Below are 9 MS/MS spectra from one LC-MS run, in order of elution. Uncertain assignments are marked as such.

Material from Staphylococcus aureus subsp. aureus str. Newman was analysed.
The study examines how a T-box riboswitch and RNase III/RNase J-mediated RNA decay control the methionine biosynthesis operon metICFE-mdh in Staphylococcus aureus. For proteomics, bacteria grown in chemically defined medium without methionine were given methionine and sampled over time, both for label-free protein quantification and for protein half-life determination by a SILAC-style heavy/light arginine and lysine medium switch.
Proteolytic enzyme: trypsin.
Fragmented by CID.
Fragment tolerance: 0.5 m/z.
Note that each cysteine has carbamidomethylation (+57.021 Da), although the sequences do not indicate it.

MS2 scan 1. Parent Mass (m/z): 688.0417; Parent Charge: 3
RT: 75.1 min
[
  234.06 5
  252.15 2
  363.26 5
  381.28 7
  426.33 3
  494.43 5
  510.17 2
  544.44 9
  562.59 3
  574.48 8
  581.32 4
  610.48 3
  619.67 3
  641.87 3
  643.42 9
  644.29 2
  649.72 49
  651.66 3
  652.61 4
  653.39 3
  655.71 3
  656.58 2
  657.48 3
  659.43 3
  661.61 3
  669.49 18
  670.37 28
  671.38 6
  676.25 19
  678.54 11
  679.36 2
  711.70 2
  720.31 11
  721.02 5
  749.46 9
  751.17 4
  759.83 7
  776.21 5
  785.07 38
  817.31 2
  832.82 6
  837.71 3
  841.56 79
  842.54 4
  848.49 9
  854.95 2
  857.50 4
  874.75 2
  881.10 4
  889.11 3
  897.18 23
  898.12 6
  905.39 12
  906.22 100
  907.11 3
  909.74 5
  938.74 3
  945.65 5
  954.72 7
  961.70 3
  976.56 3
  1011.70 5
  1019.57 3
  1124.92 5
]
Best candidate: DK[Label:13C(6)15N(2)]EIETTLSQNK[Label:13C(6)15N(2)]DYLIK[Label:13C(6)15N(2)] - high
Molecular formula: C71[13C]18H148N16[15N]6O32
From protein: Valine--tRNA ligase (valS, A6QHJ8)
Position in protein: 756-772
Annotation: 252.15 -> b2, 494.43 -> b4, 544.44 -> y4, 619.67 -> y10(2+), 649.72 -> y16(3+), 659.43 -> y5, 670.37 -> y11(2+), 720.31 -> y12(2+), 785.07 -> y13(2+), 841.56 -> y14(2+) or b14(2+), 897.18 -> y15-H2O(2+), 906.22 -> y15(2+), 909.74 -> y7, 938.74 -> b8, 954.72 -> b16(2+)

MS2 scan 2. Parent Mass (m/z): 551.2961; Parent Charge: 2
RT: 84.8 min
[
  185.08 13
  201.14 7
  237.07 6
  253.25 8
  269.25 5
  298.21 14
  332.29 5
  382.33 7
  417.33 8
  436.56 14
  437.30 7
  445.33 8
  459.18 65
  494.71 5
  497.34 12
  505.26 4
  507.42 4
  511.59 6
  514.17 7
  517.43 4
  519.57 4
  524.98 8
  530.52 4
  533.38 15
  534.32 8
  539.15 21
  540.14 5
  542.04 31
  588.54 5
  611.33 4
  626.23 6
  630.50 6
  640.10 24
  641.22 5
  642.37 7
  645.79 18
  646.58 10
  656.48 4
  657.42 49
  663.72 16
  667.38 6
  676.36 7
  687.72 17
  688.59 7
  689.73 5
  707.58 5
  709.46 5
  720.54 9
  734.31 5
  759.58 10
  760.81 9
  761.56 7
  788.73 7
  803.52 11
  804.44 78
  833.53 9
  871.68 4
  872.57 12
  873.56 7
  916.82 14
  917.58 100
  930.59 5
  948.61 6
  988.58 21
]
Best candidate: IALFCDINK[Label:13C(6)15N(2)] - high
Molecular formula: C43[13C]6H80N10[15N]2O14S
From protein: CTP synthase (pyrG, A6QIX1)
Position in protein: 225-233
Annotation: 185.08 -> b2, 269.25 -> y2, 298.21 -> b3, 382.33 -> y3, 417.33 -> a4, 445.33 -> b4, 459.18 -> y7(2+), 497.34 -> y4, 542.04 -> precursor-H2O(2+), 657.42 -> y5, 720.54 -> b6, 804.44 -> y6, 833.53 -> b7, 917.58 -> y7, 930.59 -> b8-NH3, 988.58 -> y8

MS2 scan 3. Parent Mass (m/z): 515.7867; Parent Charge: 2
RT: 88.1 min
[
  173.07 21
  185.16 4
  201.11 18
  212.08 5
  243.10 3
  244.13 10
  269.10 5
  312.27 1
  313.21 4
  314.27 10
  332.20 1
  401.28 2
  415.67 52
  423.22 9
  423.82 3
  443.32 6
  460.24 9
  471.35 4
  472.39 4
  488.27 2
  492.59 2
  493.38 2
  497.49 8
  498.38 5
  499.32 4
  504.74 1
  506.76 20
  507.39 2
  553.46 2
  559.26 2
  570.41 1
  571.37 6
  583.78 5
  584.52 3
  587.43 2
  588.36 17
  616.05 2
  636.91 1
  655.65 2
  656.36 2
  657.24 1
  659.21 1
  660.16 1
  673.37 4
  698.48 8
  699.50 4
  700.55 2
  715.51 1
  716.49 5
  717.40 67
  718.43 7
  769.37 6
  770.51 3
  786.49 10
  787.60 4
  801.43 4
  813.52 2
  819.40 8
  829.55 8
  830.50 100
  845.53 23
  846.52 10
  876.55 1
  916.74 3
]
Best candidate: SLIEQFTGK[Label:13C(6)15N(2)] - high
Molecular formula: C40[13C]6H75N9[15N]2O15
From protein: Phenol-soluble modulin alpha 1 peptide (psmA1, P0C7Y5)
Position in protein: 13-21
Annotation: 173.07 -> a2, 201.11 -> b2, 212.08 -> y2, 313.21 -> y3, 314.27 -> b3, 415.67 -> y7(2+), 460.24 -> y4, 506.76 -> precursor-H2O(2+), 588.36 -> y5, 717.40 -> y6, 718.43 -> b6, 801.43 -> b7-H2O, 813.52 -> y7-NH3, 819.40 -> b7, 830.50 -> y7

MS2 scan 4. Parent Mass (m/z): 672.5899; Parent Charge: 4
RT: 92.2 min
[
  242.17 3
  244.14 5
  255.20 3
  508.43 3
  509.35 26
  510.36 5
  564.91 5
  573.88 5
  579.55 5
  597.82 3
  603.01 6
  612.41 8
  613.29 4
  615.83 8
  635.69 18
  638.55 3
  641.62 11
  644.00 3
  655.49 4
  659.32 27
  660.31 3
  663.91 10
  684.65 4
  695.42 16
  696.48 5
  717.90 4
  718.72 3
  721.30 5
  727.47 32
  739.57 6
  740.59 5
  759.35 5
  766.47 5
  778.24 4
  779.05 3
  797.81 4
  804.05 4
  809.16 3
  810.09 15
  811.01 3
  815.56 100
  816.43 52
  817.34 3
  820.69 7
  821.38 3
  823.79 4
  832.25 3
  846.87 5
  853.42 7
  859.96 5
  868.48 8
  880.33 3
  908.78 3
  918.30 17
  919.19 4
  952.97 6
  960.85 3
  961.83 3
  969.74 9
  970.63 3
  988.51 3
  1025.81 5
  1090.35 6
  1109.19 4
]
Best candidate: LQNLNDYDLTHLHSAVSAGEPLNR[Label:13C(6)15N(4)] - high
Molecular formula: C109[13C]6H181N31[15N]4O39
From protein: Putative long chain fatty acid-CoA ligase VraA (NWMN_2506, A0A0H3KAL4)
Position in protein: 285-308
Annotation: 242.17 -> b2, 509.35 -> y4, 510.36 -> y4 isotope, 635.69 -> b17-H2O(3+) or b17-NH3(3+), 641.62 -> b17(3+), 695.42 -> y6, 696.48 -> y6 isotope, 727.47 -> b20(3+), 766.47 -> y7, 853.42 -> y8, 868.48 -> b15(2+), 918.30 -> b16(2+)

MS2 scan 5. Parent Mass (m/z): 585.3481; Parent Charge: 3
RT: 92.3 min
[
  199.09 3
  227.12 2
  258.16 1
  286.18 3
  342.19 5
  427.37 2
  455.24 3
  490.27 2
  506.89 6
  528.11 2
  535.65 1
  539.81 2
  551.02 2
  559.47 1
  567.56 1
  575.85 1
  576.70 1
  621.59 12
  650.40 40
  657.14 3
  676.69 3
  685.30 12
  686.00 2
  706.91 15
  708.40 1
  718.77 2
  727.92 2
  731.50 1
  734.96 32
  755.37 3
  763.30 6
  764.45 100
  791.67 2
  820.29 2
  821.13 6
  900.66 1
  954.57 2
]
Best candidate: LLDLGAPGIIVQNEK[Label:13C(6)15N(2)]R[Label:13C(6)15N(4)] - fairly high
Molecular formula: C65[13C]12H134N16[15N]6O23
Annotation: 199.09 -> a2, 227.12 -> b2, 342.19 -> b3, 455.24 -> b4, 621.59 -> y11(2+), 650.40 -> y12(2+), 706.91 -> y13(2+), 755.37 -> y14-H2O(2+), 764.45 -> y14(2+), 791.67 -> y6, 821.13 -> y15(2+)

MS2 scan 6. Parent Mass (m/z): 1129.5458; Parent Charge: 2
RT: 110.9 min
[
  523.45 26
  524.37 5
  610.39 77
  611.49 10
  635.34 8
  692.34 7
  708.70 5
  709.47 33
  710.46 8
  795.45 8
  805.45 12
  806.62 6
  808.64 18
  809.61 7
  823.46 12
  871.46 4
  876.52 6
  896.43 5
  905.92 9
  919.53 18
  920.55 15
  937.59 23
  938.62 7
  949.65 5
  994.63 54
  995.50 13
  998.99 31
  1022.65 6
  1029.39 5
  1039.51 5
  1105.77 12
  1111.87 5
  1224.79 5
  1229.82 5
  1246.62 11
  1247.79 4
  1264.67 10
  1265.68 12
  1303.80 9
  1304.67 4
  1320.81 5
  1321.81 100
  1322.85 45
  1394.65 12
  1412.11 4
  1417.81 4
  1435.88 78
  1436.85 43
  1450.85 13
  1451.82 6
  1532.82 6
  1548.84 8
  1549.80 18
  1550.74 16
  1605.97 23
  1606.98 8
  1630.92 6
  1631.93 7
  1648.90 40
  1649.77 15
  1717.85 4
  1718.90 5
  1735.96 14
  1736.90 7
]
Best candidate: MMGEGFGINPTEGEVVSPIAGR[Label:13C(6)15N(4)] - high
Molecular formula: C90[13C]6H154N22[15N]4O32S2
Annotation: 523.45 -> y5, 524.37 -> y5 isotope, 610.39 -> y6, 611.49 -> y6 isotope, 635.34 -> b6-H2O, 692.34 -> b7-H2O, 709.47 -> y7, 795.45 -> a8, 805.45 -> b8-H2O, 806.62 -> b8-H2O isotope, 808.64 -> y8, 809.61 -> y8 isotope, 823.46 -> b8, 905.92 -> y18(2+), 919.53 -> b9-H2O, 937.59 -> b9 or y9, 994.63 -> y10, 995.50 -> y10 isotope, 998.99 -> y20(2+), 1105.77 -> y11-H2O, 1224.79 -> y12, 1246.62 -> b12-H2O, 1247.79 -> b12-H2O isotope, 1264.67 -> b12, 1303.80 -> y13-H2O, 1321.81 -> y13, 1322.85 -> y13 isotope, 1417.81 -> y14-H2O, 1435.88 -> y14, 1436.85 -> y14 isotope, 1450.85 -> b14, 1451.82 -> b14 isotope, 1532.82 -> b15-NH3, 1548.84 -> y15, 1549.80 -> b15, 1550.74 -> b15 isotope, 1605.97 -> y16, 1606.98 -> y16 isotope, 1630.92 -> b16-H2O, 1631.93 -> b16-NH3, 1648.90 -> b16, 1649.77 -> b16 isotope, 1717.85 -> b17-H2O, 1718.90 -> b17-NH3, 1735.96 -> b17, 1736.90 -> b17 isotope

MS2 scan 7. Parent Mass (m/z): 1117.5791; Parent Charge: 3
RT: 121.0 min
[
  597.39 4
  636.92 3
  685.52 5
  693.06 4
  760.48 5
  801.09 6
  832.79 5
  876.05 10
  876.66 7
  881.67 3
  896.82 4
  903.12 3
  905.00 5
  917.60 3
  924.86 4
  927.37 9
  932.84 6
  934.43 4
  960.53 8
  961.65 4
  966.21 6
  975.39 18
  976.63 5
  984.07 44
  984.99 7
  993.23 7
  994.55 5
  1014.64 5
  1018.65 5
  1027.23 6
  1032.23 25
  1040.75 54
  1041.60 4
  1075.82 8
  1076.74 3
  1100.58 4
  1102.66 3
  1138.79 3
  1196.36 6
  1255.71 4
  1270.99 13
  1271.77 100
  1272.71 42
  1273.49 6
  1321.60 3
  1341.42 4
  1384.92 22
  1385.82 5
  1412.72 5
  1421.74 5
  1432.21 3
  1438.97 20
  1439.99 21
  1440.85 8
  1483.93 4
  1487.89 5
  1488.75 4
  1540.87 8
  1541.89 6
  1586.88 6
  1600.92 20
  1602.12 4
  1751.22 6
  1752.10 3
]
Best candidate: GR[Label:13C(6)15N(4)]GYALAEQNNTSDLPIGVIPVDSLYSPVER[Label:13C(6)15N(4)] - fairly high
Molecular formula: C134[13C]12H232N32[15N]8O49
From protein: DNA-directed RNA polymerase subunit alpha (rpoA, A6QJ66)
Position in protein: 145-175
Annotation: 597.39 -> y5, 693.06 -> y12(2+), 760.48 -> y6, 801.09 -> b15(2+), 876.05 -> y16(2+), 932.84 -> y17(2+), 960.53 -> y8, 961.65 -> y8 isotope, 975.39 -> b19-H2O(2+), 984.07 -> b19(2+), 1040.75 -> b20(2+), 1075.82 -> y9 or y20-NH3(2+), 1138.79 -> b22(2+), 1196.36 -> b23(2+), 1271.77 -> y11, 1272.71 -> y11 isotope, 1384.92 -> y12, 1385.82 -> y12 isotope, 1483.93 -> y13, 1487.89 -> b14, 1488.75 -> b14 isotope, 1540.87 -> y14, 1541.89 -> y14 isotope, 1600.92 -> b15, 1602.12 -> b15 isotope, 1751.22 -> y16, 1752.10 -> y16 isotope

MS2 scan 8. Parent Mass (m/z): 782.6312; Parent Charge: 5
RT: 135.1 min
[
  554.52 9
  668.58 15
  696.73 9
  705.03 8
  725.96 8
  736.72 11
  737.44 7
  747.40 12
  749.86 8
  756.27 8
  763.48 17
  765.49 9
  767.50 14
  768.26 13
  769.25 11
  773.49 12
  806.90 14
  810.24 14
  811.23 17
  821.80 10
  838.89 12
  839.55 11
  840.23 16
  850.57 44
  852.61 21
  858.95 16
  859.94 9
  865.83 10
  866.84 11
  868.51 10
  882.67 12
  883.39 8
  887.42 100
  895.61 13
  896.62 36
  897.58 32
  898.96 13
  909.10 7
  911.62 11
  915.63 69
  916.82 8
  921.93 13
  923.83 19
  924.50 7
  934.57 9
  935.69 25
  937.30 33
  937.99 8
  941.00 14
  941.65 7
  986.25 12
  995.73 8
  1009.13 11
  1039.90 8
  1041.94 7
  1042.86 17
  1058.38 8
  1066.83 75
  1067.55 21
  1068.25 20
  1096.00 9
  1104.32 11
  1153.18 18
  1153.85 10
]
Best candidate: VAVAGGIK[Label:13C(6)15N(2)]PDTIK[Label:13C(6)15N(2)]DIVAESPDLVIVGGGIANADDPVEAAK[Label:13C(6)15N(2)] - medium
Annotation: 737.44 -> y7, 852.61 -> y8 or y18(2+), 909.10 -> y19(2+), 941.00 -> b19(2+), 1153.18 -> b23(2+)

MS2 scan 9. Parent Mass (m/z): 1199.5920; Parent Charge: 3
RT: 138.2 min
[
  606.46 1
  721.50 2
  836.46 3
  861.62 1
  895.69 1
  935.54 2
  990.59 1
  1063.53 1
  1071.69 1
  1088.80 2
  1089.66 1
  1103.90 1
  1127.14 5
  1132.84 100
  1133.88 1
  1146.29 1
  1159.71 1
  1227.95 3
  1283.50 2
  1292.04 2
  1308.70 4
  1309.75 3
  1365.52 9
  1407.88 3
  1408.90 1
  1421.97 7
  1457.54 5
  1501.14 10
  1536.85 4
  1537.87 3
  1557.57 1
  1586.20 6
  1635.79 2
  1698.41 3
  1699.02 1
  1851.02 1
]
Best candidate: SIPQGISALFQYDVDATLEENKAQMADSVNNVK with an M+1 precursor - very low; else SIPQGISALFQYDVDATLEENKAQMADSVN[Deamidated]NVK - very low; else SIPQGISALFQYDVDATLEENKAQMADSVNN[Deamidated]VK - very low; else SIPQGISALFQYDVDATLEEN[Deamidated]KAQMADSVNNVK - very low
A deamidated peptide is hard to tell from a heavier isotope of the unmodified one.
From protein: Uncharacterized protein SAV1226 (SAV1226, Q99UP2)
Position in protein: 413-445
Annotation for the first candidate: 1088.80 -> y20(2+), 1132.84 -> y31(3+), 1227.95 -> y22(2+), 1292.04 -> y23(2+), 1365.52 -> y24(2+), 1421.97 -> y25(2+), 1457.54 -> y26(2+), 1501.14 -> y27(2+), 1586.20 -> y29(2+), 1698.41 -> y31(2+)